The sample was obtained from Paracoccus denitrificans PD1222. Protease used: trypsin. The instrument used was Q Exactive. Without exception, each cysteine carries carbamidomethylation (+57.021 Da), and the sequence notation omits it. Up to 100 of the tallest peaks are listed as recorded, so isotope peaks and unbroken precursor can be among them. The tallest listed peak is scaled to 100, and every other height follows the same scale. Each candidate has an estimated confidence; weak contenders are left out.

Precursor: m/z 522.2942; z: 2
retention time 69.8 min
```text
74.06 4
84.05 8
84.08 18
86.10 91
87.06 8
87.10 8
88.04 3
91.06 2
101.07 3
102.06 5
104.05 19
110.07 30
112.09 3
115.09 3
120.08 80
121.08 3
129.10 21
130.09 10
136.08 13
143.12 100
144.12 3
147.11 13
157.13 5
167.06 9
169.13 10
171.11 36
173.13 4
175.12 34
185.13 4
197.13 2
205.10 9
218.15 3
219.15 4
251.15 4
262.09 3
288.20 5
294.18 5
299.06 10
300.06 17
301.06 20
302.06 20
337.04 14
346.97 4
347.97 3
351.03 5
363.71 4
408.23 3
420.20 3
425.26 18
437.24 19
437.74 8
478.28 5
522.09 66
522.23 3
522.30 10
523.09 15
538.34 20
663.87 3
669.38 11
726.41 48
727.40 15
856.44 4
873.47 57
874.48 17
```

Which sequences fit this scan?
AVFGMLHLR (confidence 0.99)

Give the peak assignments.
immonium L/I at 86.10, immonium L/I M+1 at 87.10, immonium M at 104.05, immonium H at 110.07, immonium R-NH3 at 112.09, immonium F at 120.08, immonium F M+1 at 121.08, a2 at 143.12, a2 M+1 at 144.12, b2 at 171.11, y1 at 175.12, internal-FG at 205.10, internal-LH at 251.15, y2 at 288.20, y6^2 at 363.71, y3-NH3 at 408.23, y3 at 425.26, y7^2 at 437.24, y7^2 M+1 at 437.74, y4 at 538.34, y5 at 669.38, y6 at 726.41, y6 M+1 at 727.40, y7 at 873.47, y7 M+1 at 874.48

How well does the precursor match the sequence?
Taking 522.2946 as the calculated m/z, the error equals -0.7 ppm.

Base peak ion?
Peak m/z 143.12 -> a2: the first 2 residues (AV), charge 1+, minus CO.

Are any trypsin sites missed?
Zero missed sites.

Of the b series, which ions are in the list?
b2.